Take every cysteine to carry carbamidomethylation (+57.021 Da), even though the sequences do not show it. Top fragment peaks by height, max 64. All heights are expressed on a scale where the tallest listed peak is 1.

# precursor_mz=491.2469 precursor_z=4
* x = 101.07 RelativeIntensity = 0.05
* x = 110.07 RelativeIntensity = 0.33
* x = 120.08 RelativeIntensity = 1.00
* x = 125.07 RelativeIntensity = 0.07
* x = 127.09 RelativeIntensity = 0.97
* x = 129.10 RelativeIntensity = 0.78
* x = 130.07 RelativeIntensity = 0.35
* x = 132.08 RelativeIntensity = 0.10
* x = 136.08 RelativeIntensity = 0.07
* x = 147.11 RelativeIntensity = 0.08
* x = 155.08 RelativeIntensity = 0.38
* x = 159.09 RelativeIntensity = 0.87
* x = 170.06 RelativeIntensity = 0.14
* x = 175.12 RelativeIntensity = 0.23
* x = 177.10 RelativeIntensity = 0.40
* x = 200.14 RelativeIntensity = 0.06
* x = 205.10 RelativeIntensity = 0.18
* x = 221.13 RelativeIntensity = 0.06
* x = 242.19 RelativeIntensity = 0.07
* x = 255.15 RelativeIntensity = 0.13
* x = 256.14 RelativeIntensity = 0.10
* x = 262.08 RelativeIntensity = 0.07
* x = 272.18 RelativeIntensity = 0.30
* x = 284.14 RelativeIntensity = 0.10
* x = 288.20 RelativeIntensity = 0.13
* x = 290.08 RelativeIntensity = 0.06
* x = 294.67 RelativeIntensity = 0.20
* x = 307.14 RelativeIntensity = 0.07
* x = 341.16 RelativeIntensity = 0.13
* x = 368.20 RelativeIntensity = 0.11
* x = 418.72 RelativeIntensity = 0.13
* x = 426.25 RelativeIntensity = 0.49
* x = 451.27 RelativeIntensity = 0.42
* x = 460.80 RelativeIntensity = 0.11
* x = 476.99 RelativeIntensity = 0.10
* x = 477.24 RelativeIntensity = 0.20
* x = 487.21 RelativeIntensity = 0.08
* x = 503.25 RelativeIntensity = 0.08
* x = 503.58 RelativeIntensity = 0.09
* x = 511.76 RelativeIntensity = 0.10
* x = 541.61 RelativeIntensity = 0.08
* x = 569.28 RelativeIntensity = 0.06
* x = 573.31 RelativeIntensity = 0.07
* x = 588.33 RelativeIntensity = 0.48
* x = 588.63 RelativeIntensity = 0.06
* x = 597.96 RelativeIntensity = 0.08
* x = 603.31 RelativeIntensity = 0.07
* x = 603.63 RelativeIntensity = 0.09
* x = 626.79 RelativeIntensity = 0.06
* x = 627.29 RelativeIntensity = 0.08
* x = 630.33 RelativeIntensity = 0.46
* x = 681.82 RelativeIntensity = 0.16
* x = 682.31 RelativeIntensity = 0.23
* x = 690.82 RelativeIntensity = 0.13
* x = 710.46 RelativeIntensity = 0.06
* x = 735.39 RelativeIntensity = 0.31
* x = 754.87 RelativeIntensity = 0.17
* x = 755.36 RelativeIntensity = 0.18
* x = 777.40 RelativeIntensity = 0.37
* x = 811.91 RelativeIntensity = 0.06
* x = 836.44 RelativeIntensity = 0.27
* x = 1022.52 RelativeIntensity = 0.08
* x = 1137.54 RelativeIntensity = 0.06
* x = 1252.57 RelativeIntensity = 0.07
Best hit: GPWLKQDDWTFHYLR
Estimated confidence: very high, 99%
Mods: none
Formula: C94H128N24O23
Calculated monoisotopic mass: 1960.9584 Da
Precursor error: +0.0 ppm
Explained intensity: 63%
Bonds covered: 14 of 14
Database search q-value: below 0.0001
Annotation:
101.07: imm(Q)
110.07: imm(H)
120.08: imm(F)
127.09: a2
136.08: imm(Y)
155.08: b2
159.09: imm(W)
175.12: y1
242.19: internal LK
256.14: internal PW-CO
284.14: internal PW
288.20: y2
294.67: y4²⁺
341.16: b3
368.20: y5²⁺
418.72: y6²⁺
451.27: y3
476.99: y14⁴⁺
477.24: y14⁴⁺+i
487.21: internal KQDD
503.25: y7-NH3²⁺
503.58: y11³⁺
511.76: y7²⁺
569.28: y8²⁺
588.33: y4
603.31: y13³⁺
626.79: y9²⁺
681.82: y10-H2O²⁺
682.31: y10-NH3²⁺
690.82: y10²⁺
735.39: y5
754.87: y11²⁺
755.36: y11²⁺+i
836.44: y6
1022.52: y7
1137.54: y8
1252.57: y9
Another precursor seems to contribute: GFFGFPGPR/2 at m/z 491.25, with b2 205.10, y4 426.25, y5 573.31, y6 630.33, y7 777.40

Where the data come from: The sample was taken from Mus musculus. Protease: trypsin.